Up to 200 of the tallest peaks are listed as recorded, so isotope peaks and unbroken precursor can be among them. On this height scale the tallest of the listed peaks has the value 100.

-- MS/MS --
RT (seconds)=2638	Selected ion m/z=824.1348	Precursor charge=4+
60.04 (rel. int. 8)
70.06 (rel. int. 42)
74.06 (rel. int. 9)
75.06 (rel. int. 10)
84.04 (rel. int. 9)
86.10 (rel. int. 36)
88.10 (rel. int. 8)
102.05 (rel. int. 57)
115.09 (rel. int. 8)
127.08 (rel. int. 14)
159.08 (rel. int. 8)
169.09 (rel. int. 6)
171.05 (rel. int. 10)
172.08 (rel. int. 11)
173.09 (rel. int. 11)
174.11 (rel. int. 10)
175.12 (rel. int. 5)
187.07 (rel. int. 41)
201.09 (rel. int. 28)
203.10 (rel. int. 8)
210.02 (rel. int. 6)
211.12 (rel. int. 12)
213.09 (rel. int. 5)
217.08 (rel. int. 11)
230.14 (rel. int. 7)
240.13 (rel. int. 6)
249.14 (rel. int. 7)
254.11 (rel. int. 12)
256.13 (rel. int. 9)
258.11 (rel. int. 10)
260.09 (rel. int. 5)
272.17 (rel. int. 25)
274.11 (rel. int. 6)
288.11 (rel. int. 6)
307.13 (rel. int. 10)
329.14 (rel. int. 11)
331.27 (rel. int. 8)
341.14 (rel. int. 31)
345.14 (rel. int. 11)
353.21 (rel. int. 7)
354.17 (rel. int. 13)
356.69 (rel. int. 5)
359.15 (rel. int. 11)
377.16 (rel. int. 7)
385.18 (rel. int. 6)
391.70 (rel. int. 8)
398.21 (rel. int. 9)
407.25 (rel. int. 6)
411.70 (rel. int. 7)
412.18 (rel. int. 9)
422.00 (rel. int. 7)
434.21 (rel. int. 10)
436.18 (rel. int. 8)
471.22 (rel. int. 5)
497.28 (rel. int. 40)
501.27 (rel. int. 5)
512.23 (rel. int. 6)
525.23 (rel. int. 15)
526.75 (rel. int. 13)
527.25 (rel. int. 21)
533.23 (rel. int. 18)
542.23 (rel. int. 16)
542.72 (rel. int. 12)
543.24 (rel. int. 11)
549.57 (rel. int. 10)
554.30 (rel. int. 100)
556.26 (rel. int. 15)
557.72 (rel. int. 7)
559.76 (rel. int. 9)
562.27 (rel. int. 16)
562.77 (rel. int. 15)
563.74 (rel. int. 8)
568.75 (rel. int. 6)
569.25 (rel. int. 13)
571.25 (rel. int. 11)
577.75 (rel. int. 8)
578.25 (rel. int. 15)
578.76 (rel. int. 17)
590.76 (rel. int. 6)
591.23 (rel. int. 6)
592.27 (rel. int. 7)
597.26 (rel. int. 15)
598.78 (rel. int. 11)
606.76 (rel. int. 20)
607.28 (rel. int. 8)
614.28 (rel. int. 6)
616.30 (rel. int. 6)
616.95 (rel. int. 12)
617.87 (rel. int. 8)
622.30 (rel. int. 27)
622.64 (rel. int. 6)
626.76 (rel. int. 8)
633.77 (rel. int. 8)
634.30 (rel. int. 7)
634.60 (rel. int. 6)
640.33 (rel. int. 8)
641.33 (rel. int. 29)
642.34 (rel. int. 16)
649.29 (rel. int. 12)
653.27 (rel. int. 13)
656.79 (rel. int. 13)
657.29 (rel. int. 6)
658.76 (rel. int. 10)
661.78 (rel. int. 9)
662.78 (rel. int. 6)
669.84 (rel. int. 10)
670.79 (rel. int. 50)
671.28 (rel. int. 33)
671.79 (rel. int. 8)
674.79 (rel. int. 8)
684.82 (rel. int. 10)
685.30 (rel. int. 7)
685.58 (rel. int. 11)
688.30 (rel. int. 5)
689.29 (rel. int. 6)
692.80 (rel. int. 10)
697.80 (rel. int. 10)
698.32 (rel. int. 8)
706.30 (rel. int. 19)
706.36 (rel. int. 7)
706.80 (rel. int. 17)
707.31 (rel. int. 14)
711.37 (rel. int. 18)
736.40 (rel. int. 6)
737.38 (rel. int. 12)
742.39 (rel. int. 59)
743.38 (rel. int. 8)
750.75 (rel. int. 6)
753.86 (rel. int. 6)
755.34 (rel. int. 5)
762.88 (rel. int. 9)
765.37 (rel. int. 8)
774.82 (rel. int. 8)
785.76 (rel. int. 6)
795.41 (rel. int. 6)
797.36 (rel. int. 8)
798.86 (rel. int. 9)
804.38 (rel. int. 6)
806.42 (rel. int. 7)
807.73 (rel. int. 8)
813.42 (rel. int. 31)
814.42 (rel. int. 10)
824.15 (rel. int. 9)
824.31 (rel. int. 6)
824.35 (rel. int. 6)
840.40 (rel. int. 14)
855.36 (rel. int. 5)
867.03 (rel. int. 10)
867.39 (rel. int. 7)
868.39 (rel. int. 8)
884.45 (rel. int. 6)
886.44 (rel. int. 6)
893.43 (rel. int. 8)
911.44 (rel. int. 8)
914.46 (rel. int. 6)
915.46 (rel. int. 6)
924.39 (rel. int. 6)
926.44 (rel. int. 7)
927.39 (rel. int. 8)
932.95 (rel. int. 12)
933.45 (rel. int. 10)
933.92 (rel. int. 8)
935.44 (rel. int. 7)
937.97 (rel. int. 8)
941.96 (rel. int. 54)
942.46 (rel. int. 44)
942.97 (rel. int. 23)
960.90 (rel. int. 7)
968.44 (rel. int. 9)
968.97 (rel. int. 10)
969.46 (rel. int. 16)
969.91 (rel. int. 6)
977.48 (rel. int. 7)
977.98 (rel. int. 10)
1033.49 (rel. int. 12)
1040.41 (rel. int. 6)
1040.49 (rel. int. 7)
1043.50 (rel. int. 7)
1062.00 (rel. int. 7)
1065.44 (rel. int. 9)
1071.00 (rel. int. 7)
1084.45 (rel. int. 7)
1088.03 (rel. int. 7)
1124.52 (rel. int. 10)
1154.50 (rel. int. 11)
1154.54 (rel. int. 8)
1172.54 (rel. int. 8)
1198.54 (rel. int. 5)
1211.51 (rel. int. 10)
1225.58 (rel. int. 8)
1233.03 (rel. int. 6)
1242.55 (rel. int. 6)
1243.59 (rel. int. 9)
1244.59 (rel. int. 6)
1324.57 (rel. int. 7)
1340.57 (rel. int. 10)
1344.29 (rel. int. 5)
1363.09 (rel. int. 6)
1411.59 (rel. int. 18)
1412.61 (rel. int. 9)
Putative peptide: EK[Carbamyl]THQEATDAGEAPSSSPALAEETATSGPQPR
Match confidence: low
Other candidates: [Carbamyl]-EKTHQEATDAGEAPSSSPALAEETATSGPQPR, very low
Localization is not certain.
From protein: Uncharacterized protein (HFX_6074, I3RAE1)
Observed mass: 3292.510 Da
Matched peaks, assuming the first: y5 = 554.30, y7 = 742.39, a1 = 102.05, y19^2 = 941.96, b12^2 = 670.79, y19^2+i = 942.46, immonium P = 70.06, int(DA) = 187.07, y4 = 497.28, immonium L/I = 86.10, b12^2+i = 671.28, y8 = 813.42, y6 = 641.33, int(EA) = 201.09, y12^2 = 622.30, y2 = 272.17, y19^2+2i = 942.97, b13^2 = 706.30, b13 = 1411.59, b9-H2O^2 = 533.23, b13^2+i = 706.80, b9^2 = 542.23, b11-H2O^2 = 597.26, b10-NH3^2 = 569.25, b5-H2O = 649.29, y19-H2O^2 = 932.95, y21-NH3^2 = 1033.49, int(TD) = 217.08, int(TDAG) = 345.14, int(AT) = 173.09, int(QEA) = 329.14, b10 = 1154.50, y20-NH3^2 = 968.97, y20^2+i = 977.98, y8+i = 814.42, b12 = 1340.57, b13-NH3^2 = 697.80, int(QE) = 258.11, y13-H2O^2 = 669.84, b7^2 = 434.21, y19-H2O^2+i = 933.45, b11 = 1211.51, int(APS) = 256.13, b12-H2O^2 = 661.78, y12 = 1243.59, b13+i = 1412.61, b8 = 968.44, immonium E-H2O = 84.04, y15^2 = 762.88, y8-H2O^2 = 398.21, b9-H2O = 1065.44, immonium S = 60.04, int(DA-CO) = 159.08, y18^2 = 893.43, y11 = 1172.54, y11-H2O = 1154.54, y12-H2O = 1225.58, b7+i = 868.39, b10^2 = 577.75, y10 = 1043.50, b7 = 867.39, int(PALA) = 353.21, b31^3 = 1040.49, y22-NH3^2 = 1062.00, y20^2 = 977.48, b19-NH3^2 = 960.90, y9+i = 915.46, y9 = 914.46, b10-H2O^2 = 568.75, y8-H2O = 795.41, y12+i = 1244.59, y1 = 175.12

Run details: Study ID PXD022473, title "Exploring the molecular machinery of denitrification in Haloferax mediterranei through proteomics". Organism(s): Haloferax mediterranei ATCC 33500. The study characterises the membrane proteome of the haloarchaeon Haloferax mediterranei grown anaerobically with nitrate (denitrifying conditions). Membranes were solubilised with Triton X-100 into micelles, which were enriched for denitrification enzymes by two anion-exchange chromatography steps, and the crude extract and eluates were analysed by LC-MS/MS. Sample details: strain: R-4 (ATCC 33500); material: membrane fraction (detergent micelles); genotype: wild type; treatment: anaerobic with 50 mM nitrate (denitrifying); time: 6 days anaerobic incubation; medium: 20% salt water with 0.5% yeast extract; extract: Triton X-100 solubilised membrane proteins; method: reversed-phase peptide LC, positive ESI QTOF, Auto MS/MS. Protease for the digest: trypsin. Method used for fragmentation: CID.